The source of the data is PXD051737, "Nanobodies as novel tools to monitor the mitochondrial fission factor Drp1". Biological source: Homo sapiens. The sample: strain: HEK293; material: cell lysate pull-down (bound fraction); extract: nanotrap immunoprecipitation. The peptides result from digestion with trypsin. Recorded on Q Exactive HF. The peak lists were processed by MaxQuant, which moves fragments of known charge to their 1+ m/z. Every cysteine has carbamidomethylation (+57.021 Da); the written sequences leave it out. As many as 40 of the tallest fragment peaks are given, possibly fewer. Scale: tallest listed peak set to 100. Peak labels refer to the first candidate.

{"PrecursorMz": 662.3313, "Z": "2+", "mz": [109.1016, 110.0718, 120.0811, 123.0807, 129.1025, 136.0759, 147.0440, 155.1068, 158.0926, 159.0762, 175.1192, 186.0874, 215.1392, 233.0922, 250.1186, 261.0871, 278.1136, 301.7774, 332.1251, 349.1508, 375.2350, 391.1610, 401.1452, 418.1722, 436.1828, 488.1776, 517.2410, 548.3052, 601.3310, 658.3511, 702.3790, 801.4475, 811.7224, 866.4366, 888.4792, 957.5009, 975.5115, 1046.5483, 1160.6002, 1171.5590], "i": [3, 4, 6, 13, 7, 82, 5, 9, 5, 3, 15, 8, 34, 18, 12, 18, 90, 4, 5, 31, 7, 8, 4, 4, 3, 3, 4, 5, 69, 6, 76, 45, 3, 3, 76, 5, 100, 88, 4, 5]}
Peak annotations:
Y immonium 136.08
y1-17 158.09
int AS 159.08
y1 175.12
int NA 186.09
a2 250.12
b2-17 261.09
b2 278.11
b3-17 332.13
b3 349.15
y3 375.24
b4-18 418.17
b4 436.18
y5 601.33
y6 702.38
y7 801.45
y8 888.48
y9-18 957.50
y9 975.51
y10 1046.55
y11 1160.60
Ranking: {"YNASSVTPESLR": "almost certain"}
Calculated mass: 1322.6466 Da; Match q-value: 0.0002; Protein match: Copper-transporting ATPase 1 (ATP7A, Q04656)